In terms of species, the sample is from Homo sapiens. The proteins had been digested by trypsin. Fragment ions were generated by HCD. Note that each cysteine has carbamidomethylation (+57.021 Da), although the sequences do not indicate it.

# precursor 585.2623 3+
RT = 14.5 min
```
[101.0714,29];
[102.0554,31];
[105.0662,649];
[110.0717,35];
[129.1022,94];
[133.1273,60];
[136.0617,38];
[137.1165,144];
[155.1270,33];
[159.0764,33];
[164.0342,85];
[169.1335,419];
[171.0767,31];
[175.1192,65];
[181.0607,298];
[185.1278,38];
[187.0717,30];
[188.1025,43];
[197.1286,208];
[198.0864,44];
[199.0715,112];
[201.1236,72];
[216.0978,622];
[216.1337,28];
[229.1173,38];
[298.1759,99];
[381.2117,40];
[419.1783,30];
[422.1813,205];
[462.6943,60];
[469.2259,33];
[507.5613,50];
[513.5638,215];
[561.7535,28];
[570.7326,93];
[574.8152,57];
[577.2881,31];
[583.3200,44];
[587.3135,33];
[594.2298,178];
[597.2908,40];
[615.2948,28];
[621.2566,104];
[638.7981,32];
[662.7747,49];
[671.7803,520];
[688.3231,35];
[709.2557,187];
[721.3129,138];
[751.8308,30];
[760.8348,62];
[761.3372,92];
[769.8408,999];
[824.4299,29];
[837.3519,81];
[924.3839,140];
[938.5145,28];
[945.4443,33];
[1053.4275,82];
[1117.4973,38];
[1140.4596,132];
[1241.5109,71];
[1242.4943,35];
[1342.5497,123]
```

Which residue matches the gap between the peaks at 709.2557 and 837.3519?
The step is 128.0962; lysine (K) has residue mass 128.0950 and matches it.

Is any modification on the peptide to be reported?
Nope.

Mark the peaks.
y14 2+: 769.8408
b2: 216.0978
y12 2+: 671.7803
internal-PV-CO: 169.1335
y14 3+: 513.5638
internal-PV: 197.1286
y3: 422.1813
y6: 709.2557
y5: 594.2298
y8: 924.3839
y13 2+: 721.3129
y10: 1140.4596
y12: 1342.5497
b2-NH3: 199.0715
y11 2+: 621.2566
internal-PVT: 298.1759
y10 2+: 570.7326
y14-H2O 2+ isotope: 761.3372
y9: 1053.4275
y7: 837.3519
internal-VT: 201.1236
y11: 1241.5109
y1: 175.1192
y14-H2O 2+: 760.8348
y8 2+: 462.6943
y12-H2O 2+: 662.7747
b2-H2O: 198.0864
a2: 188.1025
b6-NH3: 597.2908
immonium E: 102.0554
y7 2+: 419.1783
immonium Q: 101.0714
internal-PVTTSE: 615.2948
internal-SK: 216.1337

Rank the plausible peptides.
  SQPVTTSESKDGDSCR, 99%